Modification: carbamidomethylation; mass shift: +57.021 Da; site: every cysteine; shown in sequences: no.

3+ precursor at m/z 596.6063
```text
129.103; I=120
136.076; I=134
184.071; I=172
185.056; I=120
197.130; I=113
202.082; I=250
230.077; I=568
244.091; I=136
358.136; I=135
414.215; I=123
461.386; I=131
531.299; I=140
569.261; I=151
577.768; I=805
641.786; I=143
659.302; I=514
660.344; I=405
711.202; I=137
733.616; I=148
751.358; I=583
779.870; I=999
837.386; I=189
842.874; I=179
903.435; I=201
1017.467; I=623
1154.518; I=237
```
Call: NDGALYHNNEEK[GG]NR
Confidence in the match: almost certain
Chemical formula: C72H110N26O28
Calculated mass: 1786.7983 Da
Intensity explained: 83%
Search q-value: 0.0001
Source protein: SPRY domain-containing protein 7 (Spryd7, Q3TFQ1)
Residues: 104-117
Order taken from the database: N9-E10, K12-R14
Identified fragments: 531.30 (y3), 660.34 (y4), 903.44 (y6), 1017.47 (y7), 1154.52 (y8), 577.77 (y8 2+), 659.30 (y9 2+), 751.36 (y11 2+), 779.87 (y12 2+), 837.39 (y13 2+), 230.08 (b2), 358.14 (b4), 569.26 (y8-NH3 2+), 202.08 (a2), 244.09 (internal-NE), 414.22 (internal-LYH), 136.08 (Y immonium)

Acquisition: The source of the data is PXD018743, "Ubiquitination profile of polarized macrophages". The material is from Mus musculus. Conditions of this sample: material: macrophages; treatment: lipopolysaccharide; extract: K-ε-GG ubiquitin remnant peptide enrichment. The protein sample was treated with trypsin for digestion. The spectra come from Q Exactive, and fragmentation was by HCD.